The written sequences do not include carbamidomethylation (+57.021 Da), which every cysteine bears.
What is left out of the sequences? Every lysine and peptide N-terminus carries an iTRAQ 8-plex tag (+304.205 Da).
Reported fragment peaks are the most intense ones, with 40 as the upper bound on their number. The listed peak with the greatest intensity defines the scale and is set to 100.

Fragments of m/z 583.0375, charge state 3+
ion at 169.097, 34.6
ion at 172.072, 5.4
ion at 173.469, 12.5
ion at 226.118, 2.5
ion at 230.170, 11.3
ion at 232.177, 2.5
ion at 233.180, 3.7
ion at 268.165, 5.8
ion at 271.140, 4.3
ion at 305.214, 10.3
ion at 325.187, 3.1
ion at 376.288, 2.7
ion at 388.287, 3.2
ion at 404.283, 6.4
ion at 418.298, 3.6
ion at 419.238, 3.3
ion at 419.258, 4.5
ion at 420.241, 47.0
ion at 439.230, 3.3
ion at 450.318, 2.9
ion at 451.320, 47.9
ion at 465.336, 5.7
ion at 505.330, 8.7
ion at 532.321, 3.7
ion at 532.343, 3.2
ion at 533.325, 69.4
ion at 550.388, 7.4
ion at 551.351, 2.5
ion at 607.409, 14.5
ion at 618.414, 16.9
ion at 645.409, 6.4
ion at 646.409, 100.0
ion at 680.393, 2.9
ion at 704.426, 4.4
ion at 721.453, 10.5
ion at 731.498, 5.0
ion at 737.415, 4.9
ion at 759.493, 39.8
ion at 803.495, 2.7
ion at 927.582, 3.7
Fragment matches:
169.097 int. PA
172.072 int. NG
268.165 int. PAV
271.140 int. VNG
305.214 cleaved tag
420.241 b1
439.230 int. PAVNG
451.320 y1
505.330 a2
533.325 b2
550.388 y2
551.351 y8^2
607.409 y3
618.414 a3
646.409 b3
704.426 y4-NH3
721.453 y4
731.498 a4
759.493 b4
803.495 y5-NH3
927.582 b6
What it could be: {"DLLIPAVNGVK": "99%"}
Modifications: only the fixed ones; Calculated monoisotopic mass: 1746.0865 Da; Share of listed intensity explained: 83%; Protein match: NADPH-dependent methylglyoxal reductase GRE2 (GRE2, Q12068); Residues: 95-105; Stretches of unproven order: P5-A6

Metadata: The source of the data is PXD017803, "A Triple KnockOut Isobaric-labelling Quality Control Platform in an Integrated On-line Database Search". In terms of species, the sample is from Saccharomyces cerevisiae. The study presents a quality control platform for isobaric-tag (TMTpro) quantification built on a Triple Knock-Out yeast digest standard, in which knockout channels reveal ratio compression from ion interference. Labelled standard digests are acquired with different acquisition methods to compare interference and instrument performance. Peptides were generated by digestion with trypsin. Ion dissociation was performed by HCD.